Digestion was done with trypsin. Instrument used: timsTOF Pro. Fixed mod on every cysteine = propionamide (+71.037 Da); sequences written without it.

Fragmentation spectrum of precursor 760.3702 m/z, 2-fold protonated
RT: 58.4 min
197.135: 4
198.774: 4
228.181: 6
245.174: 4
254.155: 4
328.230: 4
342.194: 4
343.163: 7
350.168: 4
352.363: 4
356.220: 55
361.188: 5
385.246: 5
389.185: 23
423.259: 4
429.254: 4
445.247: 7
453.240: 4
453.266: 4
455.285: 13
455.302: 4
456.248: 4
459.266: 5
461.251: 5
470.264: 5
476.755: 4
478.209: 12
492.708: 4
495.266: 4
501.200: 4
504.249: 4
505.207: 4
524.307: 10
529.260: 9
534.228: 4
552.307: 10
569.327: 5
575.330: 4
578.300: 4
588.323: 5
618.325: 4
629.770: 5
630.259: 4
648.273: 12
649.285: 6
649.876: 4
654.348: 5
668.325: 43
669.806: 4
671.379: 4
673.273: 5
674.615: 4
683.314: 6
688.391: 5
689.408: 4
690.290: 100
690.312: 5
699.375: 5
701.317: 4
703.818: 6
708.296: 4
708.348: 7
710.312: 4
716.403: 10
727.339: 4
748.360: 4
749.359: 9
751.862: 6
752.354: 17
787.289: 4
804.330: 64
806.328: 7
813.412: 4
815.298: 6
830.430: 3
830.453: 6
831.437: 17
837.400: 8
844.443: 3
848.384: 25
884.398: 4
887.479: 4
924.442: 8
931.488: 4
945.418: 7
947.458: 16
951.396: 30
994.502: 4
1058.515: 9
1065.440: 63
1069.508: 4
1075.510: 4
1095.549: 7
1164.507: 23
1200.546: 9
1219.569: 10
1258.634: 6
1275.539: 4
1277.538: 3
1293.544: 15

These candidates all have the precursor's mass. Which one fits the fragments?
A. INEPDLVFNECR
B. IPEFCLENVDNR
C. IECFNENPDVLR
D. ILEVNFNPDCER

D

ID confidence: 99%
Peak labels: 478.209 -> y3, 690.290 -> y5, 804.330 -> y6, 951.396 -> y7, 1065.440 -> y8, 1164.507 -> y9, 1293.544 -> y10, 703.818 -> y11^2, 356.220 -> b3, 455.285 -> b4, 569.327 -> b5, 716.403 -> b6, 830.430 -> b7, 673.273 -> y5-17, 787.289 -> y6-17, 1275.539 -> y10-18, 552.307 -> b5-17, 699.375 -> b6-17, 813.412 -> b7-17, 328.230 -> a3, 751.862 -> precursor-17^2, 343.163 -> int(EVN), 361.188 -> int(VNF)